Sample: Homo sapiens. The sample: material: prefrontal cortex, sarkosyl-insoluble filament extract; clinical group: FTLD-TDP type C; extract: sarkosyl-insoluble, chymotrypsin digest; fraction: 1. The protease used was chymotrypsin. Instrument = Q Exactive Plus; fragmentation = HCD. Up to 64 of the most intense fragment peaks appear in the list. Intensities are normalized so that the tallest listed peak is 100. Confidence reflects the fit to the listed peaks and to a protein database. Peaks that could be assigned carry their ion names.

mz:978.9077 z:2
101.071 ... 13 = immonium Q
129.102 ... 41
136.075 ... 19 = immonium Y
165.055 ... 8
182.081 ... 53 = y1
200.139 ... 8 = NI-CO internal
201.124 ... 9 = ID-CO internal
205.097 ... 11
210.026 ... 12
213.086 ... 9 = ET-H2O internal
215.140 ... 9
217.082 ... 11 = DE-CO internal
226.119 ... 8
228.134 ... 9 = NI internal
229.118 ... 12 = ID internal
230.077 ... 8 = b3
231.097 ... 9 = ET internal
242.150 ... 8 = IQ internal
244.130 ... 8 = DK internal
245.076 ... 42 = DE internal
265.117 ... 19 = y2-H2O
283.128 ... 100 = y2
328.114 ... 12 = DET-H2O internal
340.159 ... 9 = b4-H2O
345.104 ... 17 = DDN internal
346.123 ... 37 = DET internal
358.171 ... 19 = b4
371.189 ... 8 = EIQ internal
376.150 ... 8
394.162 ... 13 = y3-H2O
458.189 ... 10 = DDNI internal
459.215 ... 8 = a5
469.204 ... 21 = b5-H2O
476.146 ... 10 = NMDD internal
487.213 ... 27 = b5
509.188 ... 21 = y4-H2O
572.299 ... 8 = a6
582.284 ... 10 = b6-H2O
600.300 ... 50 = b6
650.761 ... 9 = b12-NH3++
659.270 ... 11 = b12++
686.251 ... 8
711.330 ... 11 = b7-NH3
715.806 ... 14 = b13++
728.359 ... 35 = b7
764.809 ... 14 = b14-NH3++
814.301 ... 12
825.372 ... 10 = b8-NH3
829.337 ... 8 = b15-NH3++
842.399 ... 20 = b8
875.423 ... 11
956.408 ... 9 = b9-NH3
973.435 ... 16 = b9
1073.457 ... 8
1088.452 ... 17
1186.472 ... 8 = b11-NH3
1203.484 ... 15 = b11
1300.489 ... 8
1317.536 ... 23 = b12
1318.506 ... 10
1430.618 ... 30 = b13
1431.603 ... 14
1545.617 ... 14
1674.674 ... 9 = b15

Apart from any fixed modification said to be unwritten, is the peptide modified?
None.

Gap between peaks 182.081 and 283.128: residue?
The gap is 101.047, which matches threonine (T), residue mass 101.048.

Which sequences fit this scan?
1. GGDKEIQNMDDNIDETY	99%

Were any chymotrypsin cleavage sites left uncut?
No missed sites.

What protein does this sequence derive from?
U5 small nuclear ribonucleoprotein 200 kDa helicase (SNRNP200, O75643), residues 183 to 199.

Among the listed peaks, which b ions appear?
b3, b4, b5, b6, b7, b8, b9, b11, b12, b13 and b15.